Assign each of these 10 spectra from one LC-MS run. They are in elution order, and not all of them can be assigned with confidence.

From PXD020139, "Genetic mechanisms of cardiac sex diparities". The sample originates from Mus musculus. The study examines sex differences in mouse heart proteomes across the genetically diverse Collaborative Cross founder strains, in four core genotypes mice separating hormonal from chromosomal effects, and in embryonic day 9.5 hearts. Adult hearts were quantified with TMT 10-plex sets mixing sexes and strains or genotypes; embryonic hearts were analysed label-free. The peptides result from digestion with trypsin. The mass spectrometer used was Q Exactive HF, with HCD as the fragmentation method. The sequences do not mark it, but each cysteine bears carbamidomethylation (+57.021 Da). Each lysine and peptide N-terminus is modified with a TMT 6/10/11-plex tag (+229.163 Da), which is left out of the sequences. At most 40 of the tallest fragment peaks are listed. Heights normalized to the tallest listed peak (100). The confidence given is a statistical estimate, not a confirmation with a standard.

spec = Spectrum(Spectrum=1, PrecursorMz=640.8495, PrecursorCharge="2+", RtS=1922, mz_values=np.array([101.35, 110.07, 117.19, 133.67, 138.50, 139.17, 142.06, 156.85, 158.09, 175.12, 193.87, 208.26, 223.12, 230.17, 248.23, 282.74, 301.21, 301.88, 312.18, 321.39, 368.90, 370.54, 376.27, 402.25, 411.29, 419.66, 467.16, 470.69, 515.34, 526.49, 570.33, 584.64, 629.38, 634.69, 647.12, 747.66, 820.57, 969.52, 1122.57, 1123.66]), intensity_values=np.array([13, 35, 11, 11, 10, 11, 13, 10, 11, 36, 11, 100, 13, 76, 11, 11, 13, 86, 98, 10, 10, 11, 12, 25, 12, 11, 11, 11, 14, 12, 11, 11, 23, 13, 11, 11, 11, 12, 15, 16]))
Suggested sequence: ATINPQDHR
Assignment confidence: almost certain, 99%
Assignments: 175.12 (y1 +R); 312.18 (y2 +H); 301.21 (b1 +A); 402.25 (b2 +T); 515.34 (b3 +I); 629.38 (b4 +N); 969.52 (b7 +PQD); 158.09 (y1-NH3); 110.07 (immonium H); 230.17 (cleaved tag)

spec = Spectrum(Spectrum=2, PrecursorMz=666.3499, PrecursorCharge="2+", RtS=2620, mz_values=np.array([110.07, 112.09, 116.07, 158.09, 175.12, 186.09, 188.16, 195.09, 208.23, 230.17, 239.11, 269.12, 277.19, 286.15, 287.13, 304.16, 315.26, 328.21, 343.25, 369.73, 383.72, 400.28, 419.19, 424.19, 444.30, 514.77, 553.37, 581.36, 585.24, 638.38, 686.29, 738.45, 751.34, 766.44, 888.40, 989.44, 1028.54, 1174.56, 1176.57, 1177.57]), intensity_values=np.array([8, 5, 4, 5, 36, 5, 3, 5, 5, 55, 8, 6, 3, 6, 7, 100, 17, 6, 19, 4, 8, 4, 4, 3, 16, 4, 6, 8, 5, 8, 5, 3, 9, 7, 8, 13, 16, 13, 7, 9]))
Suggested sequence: ITHGQFDER
Assignment confidence: almost certain, 99%
Assignments: 175.12 (y1 +R); 304.16 (y2 +E); 419.19 (y3 +D); 751.34 (y6 +GQF); 888.40 (y7 +H); 989.44 (y8 +T); 343.25 (b1 +I); 444.30 (b2 +T); 581.36 (b3 +H); 638.38 (b4 +G); 766.44 (b5 +Q); 383.72 (b5++); 1028.54 (b7 +FD); 514.77 (b7++); 158.09 (y1-NH3); 286.15 (y2-H2O); 287.13 (y2-NH3); 315.26 (a1); 553.37 (a3); 738.45 (a5); 186.09 (internal GQ); 195.09 (internal HG); 239.11 (internal TH); 424.19 (internal THGQ); 110.07 (immonium H); 112.09 (immonium R-NH3); 230.17 (cleaved tag)

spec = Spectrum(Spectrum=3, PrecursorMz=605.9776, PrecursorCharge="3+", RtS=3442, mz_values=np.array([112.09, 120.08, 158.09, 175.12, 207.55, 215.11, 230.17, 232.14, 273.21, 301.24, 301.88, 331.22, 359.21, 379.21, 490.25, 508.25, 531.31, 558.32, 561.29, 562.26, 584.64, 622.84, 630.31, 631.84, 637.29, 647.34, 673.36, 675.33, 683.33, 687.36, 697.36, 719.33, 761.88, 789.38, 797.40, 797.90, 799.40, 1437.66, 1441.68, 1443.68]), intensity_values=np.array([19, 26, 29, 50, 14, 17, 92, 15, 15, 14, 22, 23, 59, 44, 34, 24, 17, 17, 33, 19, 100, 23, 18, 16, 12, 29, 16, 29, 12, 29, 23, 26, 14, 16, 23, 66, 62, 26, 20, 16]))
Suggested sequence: EMANM(ox)KEEFGR
Assignment confidence: almost certain, 99%
Assignments: 175.12 (y1 +R); 232.14 (y2 +G); 379.21 (y3 +F); 508.25 (y4 +E); 637.29 (y5 +E); 359.21 (b1 +E); 490.25 (b2 +M); 561.29 (b3 +A); 675.33 (b4 +N); 158.09 (y1-NH3); 215.11 (y2-NH3); 331.22 (a1); 647.34 (a4); 584.64 (prec-CH4SO+++); 112.09 (immonium R-NH3); 120.08 (immonium F); 230.17 (cleaved tag)

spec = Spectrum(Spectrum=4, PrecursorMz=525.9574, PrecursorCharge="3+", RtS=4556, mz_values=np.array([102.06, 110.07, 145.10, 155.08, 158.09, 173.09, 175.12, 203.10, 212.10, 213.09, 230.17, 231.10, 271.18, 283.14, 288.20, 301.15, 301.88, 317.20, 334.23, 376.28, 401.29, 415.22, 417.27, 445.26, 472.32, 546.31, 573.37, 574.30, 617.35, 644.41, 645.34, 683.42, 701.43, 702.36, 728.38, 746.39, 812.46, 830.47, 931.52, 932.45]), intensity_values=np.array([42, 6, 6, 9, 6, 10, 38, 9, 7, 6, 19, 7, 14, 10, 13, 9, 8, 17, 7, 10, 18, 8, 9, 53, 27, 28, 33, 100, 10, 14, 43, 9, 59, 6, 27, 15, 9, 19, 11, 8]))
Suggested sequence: SQEATEGATAILR
Assignment confidence: almost certain, 99%
Assignments: 175.12 (y1 +R); 288.20 (y2 +L); 401.29 (y3 +I); 472.32 (y4 +A); 573.37 (y5 +T); 644.41 (y6 +A); 701.43 (y7 +G); 830.47 (y8 +E); 931.52 (y9 +T); 317.20 (b1 +S); 445.26 (b2 +Q); 574.30 (b3 +E); 645.34 (b4 +A); 746.39 (b5 +T); 932.45 (b7 +EG); 158.09 (y1-NH3); 271.18 (y2-NH3); 683.42 (y7-H2O); 812.46 (y8-H2O); 728.38 (b5-H2O); 417.27 (a2); 546.31 (a3); 617.35 (a4); 145.10 (internal AT-CO); 155.08 (internal AT-H2O); 173.09 (internal AT); 203.10 (internal TE-CO); 213.09 (internal TE-H2O); 231.10 (internal TE); 301.15 (internal GATA); 102.06 (immonium E); 230.17 (cleaved tag)

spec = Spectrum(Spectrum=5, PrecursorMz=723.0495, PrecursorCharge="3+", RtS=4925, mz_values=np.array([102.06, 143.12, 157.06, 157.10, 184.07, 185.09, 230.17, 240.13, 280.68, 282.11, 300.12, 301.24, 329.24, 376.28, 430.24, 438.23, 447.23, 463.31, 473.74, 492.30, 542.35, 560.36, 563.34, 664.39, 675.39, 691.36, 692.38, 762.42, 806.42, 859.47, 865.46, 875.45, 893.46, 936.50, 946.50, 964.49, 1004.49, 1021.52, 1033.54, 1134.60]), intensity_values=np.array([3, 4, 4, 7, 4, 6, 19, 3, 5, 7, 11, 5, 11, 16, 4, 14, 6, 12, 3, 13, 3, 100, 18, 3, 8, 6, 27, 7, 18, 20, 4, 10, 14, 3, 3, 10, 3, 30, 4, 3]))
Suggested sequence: VYAENSAGLSSPSDPSK
Assignment confidence: almost certain, 99%
Assignments: 376.28 (y1 +K); 463.31 (y2 +S); 560.36 (y3 +P); 280.68 (y3++); 675.39 (y4 +D); 762.42 (y5 +S); 859.47 (y6 +P); 430.24 (y6++); 946.50 (y7 +S); 1033.54 (y8 +S); 329.24 (b1 +V); 492.30 (b2 +Y); 563.34 (b3 +A); 692.38 (b4 +E); 806.42 (b5 +N); 893.46 (b6 +S); 964.49 (b7 +A); 1021.52 (b8 +G); 1134.60 (b9 +L); 542.35 (y3-H2O); 875.45 (b6-H2O); 1004.49 (b8-NH3); 301.24 (a1); 664.39 (a4); 865.46 (a6); 936.50 (a7); 157.10 (internal SP-CO); 185.09 (internal SP); 282.11 (internal PSD-H2O); 300.12 (internal PSD); 102.06 (immonium E); 230.17 (cleaved tag)

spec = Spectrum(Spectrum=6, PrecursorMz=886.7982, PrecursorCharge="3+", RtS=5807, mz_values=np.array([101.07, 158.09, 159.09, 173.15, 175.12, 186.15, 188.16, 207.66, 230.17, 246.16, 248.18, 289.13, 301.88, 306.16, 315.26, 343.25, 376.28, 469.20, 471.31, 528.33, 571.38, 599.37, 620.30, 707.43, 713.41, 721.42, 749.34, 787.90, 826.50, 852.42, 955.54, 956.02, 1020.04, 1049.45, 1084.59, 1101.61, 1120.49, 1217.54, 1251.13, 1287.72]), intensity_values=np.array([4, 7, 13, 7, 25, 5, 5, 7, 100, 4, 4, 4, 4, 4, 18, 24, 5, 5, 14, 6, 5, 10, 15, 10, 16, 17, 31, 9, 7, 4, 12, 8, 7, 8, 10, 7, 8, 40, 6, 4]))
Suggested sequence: IQGANLEEKPAGGADEWQMR
Assignment confidence: almost certain, 99%
Assignments: 175.12 (y1 +R); 306.16 (y2 +M); 620.30 (y4 +WQ); 749.34 (y5 +E); 1049.45 (y9); 1120.49 (y10 +A); 1217.54 (y11 +P); 787.90 (y12++ +K); 852.42 (y13++ +E); 343.25 (b1 +I); 471.31 (b2 +Q); 528.33 (b3 +G); 599.37 (b4 +A); 713.41 (b5 +N); 826.50 (b6 +L); 955.54 (b7 +E); 1084.59 (b8 +E); 721.42 (b9++ +K); 1020.04 (b16++); 158.09 (y1-NH3); 289.13 (y2-NH3); 315.26 (a1); 571.38 (a4); 469.20 (internal PAGGAD); 101.07 (immonium Q); 159.09 (immonium W); 230.17 (cleaved tag)

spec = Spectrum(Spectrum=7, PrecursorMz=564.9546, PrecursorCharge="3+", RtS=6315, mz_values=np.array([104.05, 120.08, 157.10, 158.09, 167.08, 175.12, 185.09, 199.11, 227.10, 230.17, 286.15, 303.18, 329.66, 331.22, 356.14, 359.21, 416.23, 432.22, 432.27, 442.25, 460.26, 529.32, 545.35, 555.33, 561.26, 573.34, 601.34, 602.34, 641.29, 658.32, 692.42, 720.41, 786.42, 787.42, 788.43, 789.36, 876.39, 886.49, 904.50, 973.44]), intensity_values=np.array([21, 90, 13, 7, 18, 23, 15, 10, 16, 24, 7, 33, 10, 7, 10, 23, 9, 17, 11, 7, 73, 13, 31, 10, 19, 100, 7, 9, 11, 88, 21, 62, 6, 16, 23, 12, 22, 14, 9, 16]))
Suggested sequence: ETLFPSMPEEQR
Assignment confidence: almost certain, 99%
Assignments: 175.12 (y1 +R); 303.18 (y2 +Q); 432.22 (y3 +E); 561.26 (y4 +E); 658.32 (y5 +P); 329.66 (y5++); 789.36 (y6 +M); 876.39 (y7 +S); 973.44 (y8 +P); 359.21 (b1 +E); 460.26 (b2 +T); 573.34 (b3 +L); 720.41 (b4 +F); 904.50 (b6 +PS); 158.09 (y1-NH3); 286.15 (y2-NH3); 641.29 (y5-NH3); 442.25 (b2-H2O); 555.33 (b3-H2O); 886.49 (b6-H2O); 331.22 (a1); 432.27 (a2); 545.35 (a3); 692.42 (a4); 157.10 (internal PS-CO); 167.08 (internal PS-H2O); 185.09 (internal PS); 199.11 (internal PE-CO); 227.10 (internal PE); 356.14 (internal PEE); 104.05 (immonium M); 120.08 (immonium F); 230.17 (cleaved tag)

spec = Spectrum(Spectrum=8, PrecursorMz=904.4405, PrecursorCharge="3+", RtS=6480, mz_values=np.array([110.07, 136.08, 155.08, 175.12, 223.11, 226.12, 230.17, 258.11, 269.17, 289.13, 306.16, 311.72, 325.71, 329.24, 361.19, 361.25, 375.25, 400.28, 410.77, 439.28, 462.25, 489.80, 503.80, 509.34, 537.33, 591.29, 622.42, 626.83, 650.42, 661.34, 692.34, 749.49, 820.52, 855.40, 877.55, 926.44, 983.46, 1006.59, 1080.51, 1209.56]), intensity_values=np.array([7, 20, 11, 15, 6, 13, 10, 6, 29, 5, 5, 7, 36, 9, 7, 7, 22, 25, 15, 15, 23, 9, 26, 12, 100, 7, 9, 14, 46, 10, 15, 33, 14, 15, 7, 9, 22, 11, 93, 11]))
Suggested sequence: VAHIVAGEMDSYEPGAYTEGVMR
Assignment confidence: almost certain, 99%
Assignments: 175.12 (y1 +R); 306.16 (y2 +M); 462.25 (y4 +GV); 591.29 (y5 +E); 692.34 (y6 +T); 855.40 (y7 +Y); 926.44 (y8 +A); 983.46 (y9 +G); 1080.51 (y10 +P); 1209.56 (y11 +E); 329.24 (b1 +V); 400.28 (b2 +A); 537.33 (b3 +H); 269.17 (b3++); 650.42 (b4 +I); 325.71 (b4++); 749.49 (b5 +V); 375.25 (b5++); 820.52 (b6 +A); 410.77 (b6++); 877.55 (b7 +G); 439.28 (b7++); 1006.59 (b8 +E); 503.80 (b8++); 626.83 (b10++ +MD); 289.13 (y2-NH3); 661.34 (b11-H2O++); 509.34 (a3); 622.42 (a4); 155.08 (internal PG); 226.12 (internal PGA); 258.11 (internal AGE); 110.07 (immonium H); 136.08 (immonium Y); 230.17 (cleaved tag)

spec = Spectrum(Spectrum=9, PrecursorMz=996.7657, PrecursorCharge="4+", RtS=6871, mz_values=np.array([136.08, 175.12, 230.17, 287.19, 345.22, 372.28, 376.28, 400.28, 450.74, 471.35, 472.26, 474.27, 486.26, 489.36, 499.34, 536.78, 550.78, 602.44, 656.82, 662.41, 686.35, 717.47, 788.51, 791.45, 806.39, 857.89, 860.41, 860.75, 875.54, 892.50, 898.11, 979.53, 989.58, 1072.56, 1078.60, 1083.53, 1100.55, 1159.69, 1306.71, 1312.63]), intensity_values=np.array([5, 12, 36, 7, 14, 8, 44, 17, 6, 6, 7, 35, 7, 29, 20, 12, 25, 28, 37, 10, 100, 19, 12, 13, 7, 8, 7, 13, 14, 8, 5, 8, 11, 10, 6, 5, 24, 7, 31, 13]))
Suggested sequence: QREEQAEPDGTEVADKAGYLM(ox)GLNSAEMLK
Assignment confidence: less likely, 30%
Other possibilities: QREEQAEPDGTEVADKAGYLMGLNSAEM(ox)LK (less likely, 30%)
Localization is not certain.
Assignments, assuming the first: 376.28 (y1 +K); 489.36 (y2 +L); 450.74 (b5++); 486.26 (b6++ +A); 1100.55 (b7 +E); 550.78 (b7++); 1312.63 (b9 +PD); 656.82 (b9++); 471.35 (y2-H2O); 1083.53 (b7-NH3); 1072.56 (a7); 136.08 (immonium Y); 230.17 (cleaved tag)

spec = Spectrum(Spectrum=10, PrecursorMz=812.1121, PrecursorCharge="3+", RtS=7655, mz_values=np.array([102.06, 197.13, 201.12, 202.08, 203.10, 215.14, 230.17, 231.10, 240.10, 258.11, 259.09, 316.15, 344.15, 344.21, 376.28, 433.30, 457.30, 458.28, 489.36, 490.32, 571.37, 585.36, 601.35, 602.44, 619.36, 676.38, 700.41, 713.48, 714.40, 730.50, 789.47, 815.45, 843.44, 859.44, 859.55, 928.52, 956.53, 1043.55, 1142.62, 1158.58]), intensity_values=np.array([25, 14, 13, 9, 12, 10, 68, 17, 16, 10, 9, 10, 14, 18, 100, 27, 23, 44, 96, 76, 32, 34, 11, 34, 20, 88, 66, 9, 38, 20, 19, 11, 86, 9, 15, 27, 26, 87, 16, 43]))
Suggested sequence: NLQEEISDLTDQVSLSGK
Assignment confidence: almost certain, 99%
Assignments: 376.28 (y1 +K); 433.30 (y2 +G); 344.21 (b1 +N); 457.30 (b2 +L); 585.36 (b3 +Q); 714.40 (b4 +E); 843.44 (b5 +E); 956.53 (b6 +I); 1158.58 (b8 +SD); 815.45 (a5); 316.15 (internal ISD); 102.06 (immonium E); 230.17 (cleaved tag)